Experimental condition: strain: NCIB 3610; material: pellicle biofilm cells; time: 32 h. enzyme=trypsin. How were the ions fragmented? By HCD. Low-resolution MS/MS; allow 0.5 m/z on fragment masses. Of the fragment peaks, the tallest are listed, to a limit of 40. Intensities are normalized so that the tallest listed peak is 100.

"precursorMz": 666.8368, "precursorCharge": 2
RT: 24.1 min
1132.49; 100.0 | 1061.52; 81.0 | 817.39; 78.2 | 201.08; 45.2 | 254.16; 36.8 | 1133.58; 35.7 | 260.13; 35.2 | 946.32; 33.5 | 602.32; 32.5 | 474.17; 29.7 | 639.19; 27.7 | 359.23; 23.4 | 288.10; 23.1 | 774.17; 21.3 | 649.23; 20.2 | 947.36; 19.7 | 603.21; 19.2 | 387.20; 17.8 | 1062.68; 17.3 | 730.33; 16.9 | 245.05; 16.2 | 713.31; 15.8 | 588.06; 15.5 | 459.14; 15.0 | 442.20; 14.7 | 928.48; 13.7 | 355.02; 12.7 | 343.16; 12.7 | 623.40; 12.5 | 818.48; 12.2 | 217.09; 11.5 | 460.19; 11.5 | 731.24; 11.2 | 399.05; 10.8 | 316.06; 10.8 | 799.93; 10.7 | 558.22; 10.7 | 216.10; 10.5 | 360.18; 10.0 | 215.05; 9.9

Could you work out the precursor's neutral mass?
1331.659 Da, where the mass equals 2 times (m/z − 1.00728).

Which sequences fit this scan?
VTADESQQDVLK 0.99

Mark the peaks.
mz,ion
1132.49,y10
1061.52,y9
817.39,y7
201.08,b2
254.16,b3-H2O
1133.58,y10 M+1
260.13,y2
946.32,y8
602.32,y5
474.17,y4
359.23,y3
947.36,y8 M+1
387.20,b4
1062.68,y9 M+1
730.33,y6
713.31,b7-H2O or y6-NH3
928.48,y8-H2O
818.48,y7 M+1

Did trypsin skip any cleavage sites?
No site was missed.

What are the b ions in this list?
b2 and b4.

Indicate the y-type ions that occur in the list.
y2, y3, y4, y5, y6, y7, y8, y9 and y10.